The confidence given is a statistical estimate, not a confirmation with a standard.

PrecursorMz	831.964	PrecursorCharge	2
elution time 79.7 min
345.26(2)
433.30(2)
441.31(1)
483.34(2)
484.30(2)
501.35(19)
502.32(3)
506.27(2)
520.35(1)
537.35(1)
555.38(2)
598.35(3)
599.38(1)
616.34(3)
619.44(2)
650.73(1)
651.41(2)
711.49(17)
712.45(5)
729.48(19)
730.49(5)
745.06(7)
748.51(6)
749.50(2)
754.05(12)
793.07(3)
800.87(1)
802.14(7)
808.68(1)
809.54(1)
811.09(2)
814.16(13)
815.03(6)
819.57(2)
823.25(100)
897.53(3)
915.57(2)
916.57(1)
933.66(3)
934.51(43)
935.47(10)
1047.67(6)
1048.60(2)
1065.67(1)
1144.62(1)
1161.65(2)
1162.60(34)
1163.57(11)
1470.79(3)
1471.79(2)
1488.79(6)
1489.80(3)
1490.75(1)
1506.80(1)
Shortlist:
1) [TMTpro]-QSVEADIN[Deamidated]GLRR | 0.99
Molecular formula: C63[13C]7H120N20[15N]2O24; Explained intensity: 78%; Precursor neutral mass: 1661.913 Da; Stretches of unproven order: G9-R11
Fragment assignments:
345.26(2) [?]
433.30(2) [b1+]
441.31(1) [?]
483.34(2) [?]
484.30(2) [?]
501.35(19) [y4+]
502.32(3) [?]
506.27(2) [?]
520.35(1) [b2+]
537.35(1) [?]
555.38(2) [?]
598.35(3) [y5-H2O+]
599.38(1) [?]
616.34(3) [y5+]
619.44(2) [b3+]
650.73(1) [?]
651.41(2) [?]
711.49(17) [y6-H2O+]
712.45(5) [?]
729.48(19) [y6+]
730.49(5) [?]
745.06(7) [b11++]
748.51(6) [b4+]
749.50(2) [b4+ iso1]
754.05(12) [?]
793.07(3) [?]
800.87(1) [?]
802.14(7) [?]
808.68(1) [?]
809.54(1) [?]
811.09(2) [?]
814.16(13) [?]
815.03(6) [?]
819.57(2) [b5+]
823.25(100) [parent-H2O++]
897.53(3) [y8-H2O+]
915.57(2) [y8+]
916.57(1) [?]
933.66(3) [?]
934.51(43) [b6+]
935.47(10) [b6+ iso1]
1047.67(6) [b7+]
1048.60(2) [b7+ iso1]
1065.67(1) [?]
1144.62(1) [b8-H2O+]
1161.65(2) [?]
1162.60(34) [b8+]
1163.57(11) [b8+ iso1]
1470.79(3) [b11-H2O+]
1471.79(2) [?]
1488.79(6) [b11+]
1489.80(3) [b11+ iso1]
1490.75(1) [?]
1506.80(1) [?]

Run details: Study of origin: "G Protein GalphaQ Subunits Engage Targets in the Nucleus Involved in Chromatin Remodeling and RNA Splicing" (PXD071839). The sample under study is from Homo sapiens. Experimental condition: strain: HEK293A; material: cells; extract: streptavidin pulldown of biotinylated proteins; multiplexed conditions: Galphaq(Q209L)-TurboID, Galphaq(wild type)-TurboID, TurboID-CaaX control. Enzymatic digestion was performed using trypsin. Acquired on Orbitrap Fusion with CID. MS2 resolution: low (0.5 m/z tolerance).